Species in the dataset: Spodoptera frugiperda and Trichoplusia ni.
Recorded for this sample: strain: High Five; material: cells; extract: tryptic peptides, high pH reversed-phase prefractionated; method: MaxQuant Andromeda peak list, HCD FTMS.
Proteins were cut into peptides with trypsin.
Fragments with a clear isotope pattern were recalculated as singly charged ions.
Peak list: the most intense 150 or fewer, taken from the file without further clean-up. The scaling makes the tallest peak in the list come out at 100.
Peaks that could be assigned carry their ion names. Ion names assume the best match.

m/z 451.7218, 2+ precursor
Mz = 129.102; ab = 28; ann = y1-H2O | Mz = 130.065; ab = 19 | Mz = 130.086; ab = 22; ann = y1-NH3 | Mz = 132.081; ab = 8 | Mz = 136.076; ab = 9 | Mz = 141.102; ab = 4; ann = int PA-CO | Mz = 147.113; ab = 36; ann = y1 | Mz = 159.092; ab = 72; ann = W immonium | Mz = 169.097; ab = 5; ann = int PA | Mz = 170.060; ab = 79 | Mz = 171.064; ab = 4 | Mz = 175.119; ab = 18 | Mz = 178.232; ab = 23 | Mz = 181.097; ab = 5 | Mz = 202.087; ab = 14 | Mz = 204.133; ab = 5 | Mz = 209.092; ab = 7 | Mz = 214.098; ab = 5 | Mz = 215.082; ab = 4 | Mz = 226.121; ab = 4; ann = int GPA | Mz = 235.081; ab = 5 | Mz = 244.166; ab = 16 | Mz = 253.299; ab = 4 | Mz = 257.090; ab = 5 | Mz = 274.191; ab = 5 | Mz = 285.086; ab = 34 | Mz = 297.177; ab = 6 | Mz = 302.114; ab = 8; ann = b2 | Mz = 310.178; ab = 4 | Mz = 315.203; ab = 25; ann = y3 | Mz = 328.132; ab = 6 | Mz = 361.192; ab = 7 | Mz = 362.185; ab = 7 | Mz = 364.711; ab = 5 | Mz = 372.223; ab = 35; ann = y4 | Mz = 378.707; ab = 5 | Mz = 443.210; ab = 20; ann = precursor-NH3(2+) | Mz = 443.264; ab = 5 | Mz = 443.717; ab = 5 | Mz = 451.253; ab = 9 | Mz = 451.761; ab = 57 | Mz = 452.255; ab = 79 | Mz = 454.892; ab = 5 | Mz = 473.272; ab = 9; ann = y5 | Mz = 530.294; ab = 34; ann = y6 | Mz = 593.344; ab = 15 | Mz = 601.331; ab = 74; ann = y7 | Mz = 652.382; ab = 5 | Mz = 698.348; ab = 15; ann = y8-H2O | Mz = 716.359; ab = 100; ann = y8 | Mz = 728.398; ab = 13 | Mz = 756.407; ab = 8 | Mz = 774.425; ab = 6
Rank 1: WDAGTGPAK
P(correct): 0.99
Mods: none | Molecular formula: C40H59N11O13 | Error: -0.4 ppm | Share of listed intensity explained: 49% | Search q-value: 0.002 | Neutral mass: 901.429 Da